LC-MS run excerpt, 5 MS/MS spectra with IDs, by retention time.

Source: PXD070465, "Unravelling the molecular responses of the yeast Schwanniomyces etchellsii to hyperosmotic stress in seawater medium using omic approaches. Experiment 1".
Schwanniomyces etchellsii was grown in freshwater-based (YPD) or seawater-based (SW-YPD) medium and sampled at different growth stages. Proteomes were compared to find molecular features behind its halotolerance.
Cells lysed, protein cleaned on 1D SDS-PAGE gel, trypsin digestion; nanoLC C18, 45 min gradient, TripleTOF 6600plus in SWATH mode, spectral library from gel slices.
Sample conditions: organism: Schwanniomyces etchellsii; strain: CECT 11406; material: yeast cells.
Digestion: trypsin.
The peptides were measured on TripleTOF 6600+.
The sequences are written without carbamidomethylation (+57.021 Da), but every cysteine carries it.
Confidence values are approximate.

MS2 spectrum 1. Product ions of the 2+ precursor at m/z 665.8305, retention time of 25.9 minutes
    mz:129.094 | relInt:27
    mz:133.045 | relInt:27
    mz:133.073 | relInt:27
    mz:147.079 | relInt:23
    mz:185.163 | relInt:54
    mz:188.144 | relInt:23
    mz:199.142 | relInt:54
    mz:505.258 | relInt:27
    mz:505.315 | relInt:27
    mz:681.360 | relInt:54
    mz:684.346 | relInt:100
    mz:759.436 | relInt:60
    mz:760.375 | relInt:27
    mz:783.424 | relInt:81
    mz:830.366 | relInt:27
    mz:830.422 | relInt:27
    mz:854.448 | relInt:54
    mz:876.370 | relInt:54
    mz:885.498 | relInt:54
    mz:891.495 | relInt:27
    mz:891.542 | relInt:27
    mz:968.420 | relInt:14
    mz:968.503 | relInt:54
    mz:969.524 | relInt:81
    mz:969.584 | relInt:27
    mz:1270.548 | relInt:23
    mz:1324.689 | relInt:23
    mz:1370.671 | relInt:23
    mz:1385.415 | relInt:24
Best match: GAAYNAVFNTFR
Probability: 90%
Modified residues: none | Molecular formula: C61H87N17O17 | Calculated monoisotopic mass: 1329.6466 Da
Ions assigned:
    mz:129.094 | relInt:27 | assignment:unassigned
    mz:133.045 | relInt:27 | assignment:unassigned
    mz:133.073 | relInt:27 | assignment:unassigned
    mz:147.079 | relInt:23 | assignment:unassigned
    mz:185.163 | relInt:54 | assignment:unassigned
    mz:188.144 | relInt:23 | assignment:unassigned
    mz:199.142 | relInt:54 | assignment:unassigned
    mz:505.258 | relInt:27 | assignment:unassigned
    mz:505.315 | relInt:27 | assignment:unassigned
    mz:681.360 | relInt:54 | assignment:unassigned
    mz:684.346 | relInt:100 | assignment:y5
    mz:759.436 | relInt:60 | assignment:unassigned
    mz:760.375 | relInt:27 | assignment:unassigned
    mz:783.424 | relInt:81 | assignment:y6
    mz:830.366 | relInt:27 | assignment:unassigned
    mz:830.422 | relInt:27 | assignment:unassigned
    mz:854.448 | relInt:54 | assignment:y7
    mz:876.370 | relInt:54 | assignment:unassigned
    mz:885.498 | relInt:54 | assignment:unassigned
    mz:891.495 | relInt:27 | assignment:unassigned
    mz:891.542 | relInt:27 | assignment:unassigned
    mz:968.420 | relInt:14 | assignment:unassigned
    mz:968.503 | relInt:54 | assignment:y8
    mz:969.524 | relInt:81 | assignment:unassigned
    mz:969.584 | relInt:27 | assignment:unassigned
    mz:1270.548 | relInt:23 | assignment:unassigned
    mz:1324.689 | relInt:23 | assignment:unassigned
    mz:1370.671 | relInt:23 | assignment:unassigned
    mz:1385.415 | relInt:24 | assignment:unassigned

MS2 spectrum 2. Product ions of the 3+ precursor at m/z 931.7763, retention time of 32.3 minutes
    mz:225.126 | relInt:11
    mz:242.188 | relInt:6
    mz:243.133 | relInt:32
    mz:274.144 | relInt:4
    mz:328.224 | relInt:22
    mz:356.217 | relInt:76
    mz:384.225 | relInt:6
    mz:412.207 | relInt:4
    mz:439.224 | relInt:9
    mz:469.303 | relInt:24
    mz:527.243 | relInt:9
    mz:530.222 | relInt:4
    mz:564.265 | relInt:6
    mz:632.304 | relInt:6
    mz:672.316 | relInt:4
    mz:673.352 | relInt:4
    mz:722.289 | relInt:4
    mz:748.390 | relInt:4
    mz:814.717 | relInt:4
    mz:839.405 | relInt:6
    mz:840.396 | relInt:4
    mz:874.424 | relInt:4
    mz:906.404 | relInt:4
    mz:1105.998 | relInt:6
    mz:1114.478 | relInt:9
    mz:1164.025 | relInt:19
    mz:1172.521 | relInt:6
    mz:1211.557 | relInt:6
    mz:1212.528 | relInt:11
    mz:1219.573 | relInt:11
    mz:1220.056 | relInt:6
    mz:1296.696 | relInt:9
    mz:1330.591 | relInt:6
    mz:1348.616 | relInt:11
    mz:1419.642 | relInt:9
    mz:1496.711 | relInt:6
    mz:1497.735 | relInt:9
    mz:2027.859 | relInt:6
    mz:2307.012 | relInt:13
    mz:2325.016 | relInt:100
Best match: [Acetyl]-SLLIPTVNDYTDAHGDAEGTLEYEK
Probability: 90%
Modified residues: acetylation on the N-terminus | Molecular formula: C122H185N29O46 | Calculated monoisotopic mass: 2792.3028 Da
Ions assigned:
    mz:225.126 | relInt:11 | assignment:b2-H2O
    mz:242.188 | relInt:6 | assignment:unassigned
    mz:243.133 | relInt:32 | assignment:b2
    mz:274.144 | relInt:4 | assignment:unassigned
    mz:328.224 | relInt:22 | assignment:a3
    mz:356.217 | relInt:76 | assignment:b3
    mz:384.225 | relInt:6 | assignment:unassigned
    mz:412.207 | relInt:4 | assignment:unassigned
    mz:439.224 | relInt:9 | assignment:y3
    mz:469.303 | relInt:24 | assignment:b4
    mz:527.243 | relInt:9 | assignment:unassigned
    mz:530.222 | relInt:4 | assignment:unassigned
    mz:564.265 | relInt:6 | assignment:unassigned
    mz:632.304 | relInt:6 | assignment:unassigned
    mz:672.316 | relInt:4 | assignment:unassigned
    mz:673.352 | relInt:4 | assignment:unassigned
    mz:722.289 | relInt:4 | assignment:unassigned
    mz:748.390 | relInt:4 | assignment:unassigned
    mz:814.717 | relInt:4 | assignment:unassigned
    mz:839.405 | relInt:6 | assignment:y7
    mz:840.396 | relInt:4 | assignment:unassigned
    mz:874.424 | relInt:4 | assignment:unassigned
    mz:906.404 | relInt:4 | assignment:unassigned
    mz:1105.998 | relInt:6 | assignment:unassigned
    mz:1114.478 | relInt:9 | assignment:y20++
    mz:1164.025 | relInt:19 | assignment:unassigned
    mz:1172.521 | relInt:6 | assignment:unassigned
    mz:1211.557 | relInt:6 | assignment:y11
    mz:1212.528 | relInt:11 | assignment:unassigned
    mz:1219.573 | relInt:11 | assignment:y22++
    mz:1220.056 | relInt:6 | assignment:unassigned
    mz:1296.696 | relInt:9 | assignment:unassigned
    mz:1330.591 | relInt:6 | assignment:y12-H2O
    mz:1348.616 | relInt:11 | assignment:y12
    mz:1419.642 | relInt:9 | assignment:y13
    mz:1496.711 | relInt:6 | assignment:unassigned
    mz:1497.735 | relInt:9 | assignment:unassigned
    mz:2027.859 | relInt:6 | assignment:y18
    mz:2307.012 | relInt:13 | assignment:y21-H2O
    mz:2325.016 | relInt:100 | assignment:y21

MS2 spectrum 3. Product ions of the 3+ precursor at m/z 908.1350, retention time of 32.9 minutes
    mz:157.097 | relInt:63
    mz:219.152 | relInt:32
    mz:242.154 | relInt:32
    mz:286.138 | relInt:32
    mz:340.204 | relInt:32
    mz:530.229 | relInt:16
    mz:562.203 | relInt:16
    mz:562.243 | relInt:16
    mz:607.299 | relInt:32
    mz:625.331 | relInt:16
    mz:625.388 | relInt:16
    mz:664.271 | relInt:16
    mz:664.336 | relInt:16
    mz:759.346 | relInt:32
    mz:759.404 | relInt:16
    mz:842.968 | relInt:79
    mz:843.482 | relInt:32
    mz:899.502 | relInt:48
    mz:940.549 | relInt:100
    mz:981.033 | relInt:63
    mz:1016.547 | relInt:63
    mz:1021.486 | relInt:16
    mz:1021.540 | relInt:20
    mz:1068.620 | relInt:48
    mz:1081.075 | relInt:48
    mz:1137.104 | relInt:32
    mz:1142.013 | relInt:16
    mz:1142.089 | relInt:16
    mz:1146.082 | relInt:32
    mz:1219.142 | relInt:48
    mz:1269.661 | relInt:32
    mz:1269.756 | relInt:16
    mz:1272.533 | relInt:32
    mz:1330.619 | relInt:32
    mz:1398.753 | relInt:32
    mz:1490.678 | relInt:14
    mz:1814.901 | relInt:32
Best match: VGEFEEAYISSLKSNQPEILEAIR
Probability: 90%
Modified residues: none | Molecular formula: C121H192N30O41 | Calculated monoisotopic mass: 2721.3861 Da
Ions assigned:
    mz:157.097 | relInt:63 | assignment:b2
    mz:219.152 | relInt:32 | assignment:unassigned
    mz:242.154 | relInt:32 | assignment:unassigned
    mz:286.138 | relInt:32 | assignment:b3
    mz:340.204 | relInt:32 | assignment:unassigned
    mz:530.229 | relInt:16 | assignment:unassigned
    mz:562.203 | relInt:16 | assignment:unassigned
    mz:562.243 | relInt:16 | assignment:b5
    mz:607.299 | relInt:32 | assignment:unassigned
    mz:625.331 | relInt:16 | assignment:unassigned
    mz:625.388 | relInt:16 | assignment:unassigned
    mz:664.271 | relInt:16 | assignment:unassigned
    mz:664.336 | relInt:16 | assignment:unassigned
    mz:759.346 | relInt:32 | assignment:unassigned
    mz:759.404 | relInt:16 | assignment:unassigned
    mz:842.968 | relInt:79 | assignment:y15++
    mz:843.482 | relInt:32 | assignment:y7
    mz:899.502 | relInt:48 | assignment:y16++
    mz:940.549 | relInt:100 | assignment:y8
    mz:981.033 | relInt:63 | assignment:y17++
    mz:1016.547 | relInt:63 | assignment:y18++
    mz:1021.486 | relInt:16 | assignment:unassigned
    mz:1021.540 | relInt:20 | assignment:unassigned
    mz:1068.620 | relInt:48 | assignment:y9
    mz:1081.075 | relInt:48 | assignment:y19++
    mz:1137.104 | relInt:32 | assignment:y20-NH3++
    mz:1142.013 | relInt:16 | assignment:unassigned
    mz:1142.089 | relInt:16 | assignment:unassigned
    mz:1146.082 | relInt:32 | assignment:unassigned
    mz:1219.142 | relInt:48 | assignment:y21++
    mz:1269.661 | relInt:32 | assignment:y11
    mz:1269.756 | relInt:16 | assignment:unassigned
    mz:1272.533 | relInt:32 | assignment:unassigned
    mz:1330.619 | relInt:32 | assignment:unassigned
    mz:1398.753 | relInt:32 | assignment:unassigned
    mz:1490.678 | relInt:14 | assignment:unassigned
    mz:1814.901 | relInt:32 | assignment:unassigned

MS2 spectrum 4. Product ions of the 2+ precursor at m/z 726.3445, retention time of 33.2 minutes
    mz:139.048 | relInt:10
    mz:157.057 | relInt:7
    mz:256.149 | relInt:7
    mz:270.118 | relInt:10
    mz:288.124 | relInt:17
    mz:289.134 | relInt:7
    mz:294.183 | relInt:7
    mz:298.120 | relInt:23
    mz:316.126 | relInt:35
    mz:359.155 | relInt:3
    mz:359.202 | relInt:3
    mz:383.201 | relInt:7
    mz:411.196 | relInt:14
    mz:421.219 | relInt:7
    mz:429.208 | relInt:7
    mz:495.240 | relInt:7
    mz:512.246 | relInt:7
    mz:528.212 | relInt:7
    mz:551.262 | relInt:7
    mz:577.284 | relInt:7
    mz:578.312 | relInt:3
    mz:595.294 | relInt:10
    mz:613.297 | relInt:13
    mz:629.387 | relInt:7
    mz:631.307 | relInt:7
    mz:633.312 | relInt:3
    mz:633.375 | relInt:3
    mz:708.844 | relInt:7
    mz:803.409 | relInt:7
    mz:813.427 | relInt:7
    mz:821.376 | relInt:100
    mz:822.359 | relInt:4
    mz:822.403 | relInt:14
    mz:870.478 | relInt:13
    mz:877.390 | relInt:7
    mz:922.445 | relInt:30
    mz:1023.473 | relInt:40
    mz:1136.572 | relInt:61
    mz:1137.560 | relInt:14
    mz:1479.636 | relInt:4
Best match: EWLTTPWEDFK
Probability: 99%
Modified residues: none | Molecular formula: C70H94N14O20 | Calculated monoisotopic mass: 1450.6769 Da
Ions assigned:
    mz:139.048 | relInt:10 | assignment:unassigned
    mz:157.057 | relInt:7 | assignment:unassigned
    mz:256.149 | relInt:7 | assignment:unassigned
    mz:270.118 | relInt:10 | assignment:unassigned
    mz:288.124 | relInt:17 | assignment:unassigned
    mz:289.134 | relInt:7 | assignment:unassigned
    mz:294.183 | relInt:7 | assignment:y2
    mz:298.120 | relInt:23 | assignment:b2-H2O
    mz:316.126 | relInt:35 | assignment:b2
    mz:359.155 | relInt:3 | assignment:unassigned
    mz:359.202 | relInt:3 | assignment:unassigned
    mz:383.201 | relInt:7 | assignment:unassigned
    mz:411.196 | relInt:14 | assignment:y6++
    mz:421.219 | relInt:7 | assignment:unassigned
    mz:429.208 | relInt:7 | assignment:b3
    mz:495.240 | relInt:7 | assignment:unassigned
    mz:512.246 | relInt:7 | assignment:y8++
    mz:528.212 | relInt:7 | assignment:int(PWED)
    mz:551.262 | relInt:7 | assignment:unassigned
    mz:577.284 | relInt:7 | assignment:unassigned
    mz:578.312 | relInt:3 | assignment:unassigned
    mz:595.294 | relInt:10 | assignment:unassigned
    mz:613.297 | relInt:13 | assignment:b5-H2O
    mz:629.387 | relInt:7 | assignment:unassigned
    mz:631.307 | relInt:7 | assignment:b5
    mz:633.312 | relInt:3 | assignment:unassigned
    mz:633.375 | relInt:3 | assignment:unassigned
    mz:708.844 | relInt:7 | assignment:unassigned
    mz:803.409 | relInt:7 | assignment:unassigned
    mz:813.427 | relInt:7 | assignment:unassigned
    mz:821.376 | relInt:100 | assignment:y6
    mz:822.359 | relInt:4 | assignment:unassigned
    mz:822.403 | relInt:14 | assignment:unassigned
    mz:870.478 | relInt:13 | assignment:unassigned
    mz:877.390 | relInt:7 | assignment:unassigned
    mz:922.445 | relInt:30 | assignment:y7
    mz:1023.473 | relInt:40 | assignment:y8
    mz:1136.572 | relInt:61 | assignment:y9
    mz:1137.560 | relInt:14 | assignment:unassigned
    mz:1479.636 | relInt:4 | assignment:unassigned

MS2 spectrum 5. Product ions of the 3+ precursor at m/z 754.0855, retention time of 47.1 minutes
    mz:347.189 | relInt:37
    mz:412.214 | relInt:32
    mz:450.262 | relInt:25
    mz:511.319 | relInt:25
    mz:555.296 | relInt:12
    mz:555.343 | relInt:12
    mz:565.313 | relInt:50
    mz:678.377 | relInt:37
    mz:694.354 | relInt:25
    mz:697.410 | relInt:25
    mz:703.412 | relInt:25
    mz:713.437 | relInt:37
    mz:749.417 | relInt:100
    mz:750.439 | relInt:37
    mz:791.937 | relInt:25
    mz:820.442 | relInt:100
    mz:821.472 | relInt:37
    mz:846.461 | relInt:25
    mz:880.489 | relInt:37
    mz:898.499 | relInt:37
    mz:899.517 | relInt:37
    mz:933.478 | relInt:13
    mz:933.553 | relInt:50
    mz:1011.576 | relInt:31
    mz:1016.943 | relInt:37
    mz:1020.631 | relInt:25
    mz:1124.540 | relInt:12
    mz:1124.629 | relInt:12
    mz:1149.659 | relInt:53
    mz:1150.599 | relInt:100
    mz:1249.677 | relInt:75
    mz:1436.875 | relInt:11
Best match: TQTVGIIGAGLVGCLAALAFAEK
Probability: 90%
Modified residues: only the fixed ones | Molecular formula: C101H170N26O30S | Calculated monoisotopic mass: 2259.2297 Da
Ions assigned:
    mz:347.189 | relInt:37 | assignment:y3
    mz:412.214 | relInt:32 | assignment:b4-H2O
    mz:450.262 | relInt:25 | assignment:unassigned
    mz:511.319 | relInt:25 | assignment:unassigned
    mz:555.296 | relInt:12 | assignment:unassigned
    mz:555.343 | relInt:12 | assignment:unassigned
    mz:565.313 | relInt:50 | assignment:unassigned
    mz:678.377 | relInt:37 | assignment:y6
    mz:694.354 | relInt:25 | assignment:unassigned
    mz:697.410 | relInt:25 | assignment:unassigned
    mz:703.412 | relInt:25 | assignment:unassigned
    mz:713.437 | relInt:37 | assignment:unassigned
    mz:749.417 | relInt:100 | assignment:y7
    mz:750.439 | relInt:37 | assignment:unassigned
    mz:791.937 | relInt:25 | assignment:unassigned
    mz:820.442 | relInt:100 | assignment:y8
    mz:821.472 | relInt:37 | assignment:unassigned
    mz:846.461 | relInt:25 | assignment:unassigned
    mz:880.489 | relInt:37 | assignment:b10-H2O
    mz:898.499 | relInt:37 | assignment:b10
    mz:899.517 | relInt:37 | assignment:unassigned
    mz:933.478 | relInt:13 | assignment:unassigned
    mz:933.553 | relInt:50 | assignment:y9
    mz:1011.576 | relInt:31 | assignment:b11
    mz:1016.943 | relInt:37 | assignment:unassigned
    mz:1020.631 | relInt:25 | assignment:unassigned
    mz:1124.540 | relInt:12 | assignment:unassigned
    mz:1124.629 | relInt:12 | assignment:unassigned
    mz:1149.659 | relInt:53 | assignment:b13-H2O
    mz:1150.599 | relInt:100 | assignment:y11
    mz:1249.677 | relInt:75 | assignment:y12
    mz:1436.875 | relInt:11 | assignment:unassigned